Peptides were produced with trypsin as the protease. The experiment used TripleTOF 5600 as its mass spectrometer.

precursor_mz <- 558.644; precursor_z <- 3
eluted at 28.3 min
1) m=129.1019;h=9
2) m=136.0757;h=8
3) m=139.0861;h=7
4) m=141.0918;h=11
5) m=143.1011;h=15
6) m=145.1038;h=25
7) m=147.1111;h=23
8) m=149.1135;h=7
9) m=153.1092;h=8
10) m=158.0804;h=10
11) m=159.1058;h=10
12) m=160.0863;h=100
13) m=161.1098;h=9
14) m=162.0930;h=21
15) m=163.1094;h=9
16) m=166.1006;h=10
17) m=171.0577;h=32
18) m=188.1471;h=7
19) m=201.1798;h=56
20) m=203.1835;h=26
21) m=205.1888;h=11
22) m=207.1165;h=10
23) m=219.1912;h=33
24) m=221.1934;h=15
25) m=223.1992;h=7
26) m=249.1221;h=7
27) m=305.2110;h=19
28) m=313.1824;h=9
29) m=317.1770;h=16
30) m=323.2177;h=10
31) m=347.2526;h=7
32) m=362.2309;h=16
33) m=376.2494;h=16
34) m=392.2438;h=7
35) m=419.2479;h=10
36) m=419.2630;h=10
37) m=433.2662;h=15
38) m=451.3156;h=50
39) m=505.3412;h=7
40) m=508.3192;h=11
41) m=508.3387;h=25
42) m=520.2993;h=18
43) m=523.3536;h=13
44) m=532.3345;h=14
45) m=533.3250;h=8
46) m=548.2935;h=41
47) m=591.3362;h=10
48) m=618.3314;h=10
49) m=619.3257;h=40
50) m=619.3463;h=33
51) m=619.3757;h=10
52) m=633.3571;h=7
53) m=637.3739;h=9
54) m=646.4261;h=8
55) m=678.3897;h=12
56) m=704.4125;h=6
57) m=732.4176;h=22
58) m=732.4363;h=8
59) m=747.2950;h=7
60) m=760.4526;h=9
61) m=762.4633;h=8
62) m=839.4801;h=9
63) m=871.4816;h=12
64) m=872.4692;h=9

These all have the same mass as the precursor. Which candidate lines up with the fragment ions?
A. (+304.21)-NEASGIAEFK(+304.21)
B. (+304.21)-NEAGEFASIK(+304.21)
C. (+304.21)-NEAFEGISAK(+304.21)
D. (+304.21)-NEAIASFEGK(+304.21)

The answer is D. Compare the matched b and y ions: 4 for A, 4 for B, 4 for C and 8 for D.

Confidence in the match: 99%
Fragment ions:
305.21 tag ion
419.26 b1
451.32 y1
508.34 y2
520.30 a2
548.29 b2
591.34 a3
619.33 b3
619.35 y9-H2O++
619.38 y3-H2O
637.37 y3
732.42 b4
871.48 y5
872.47 b6-H2O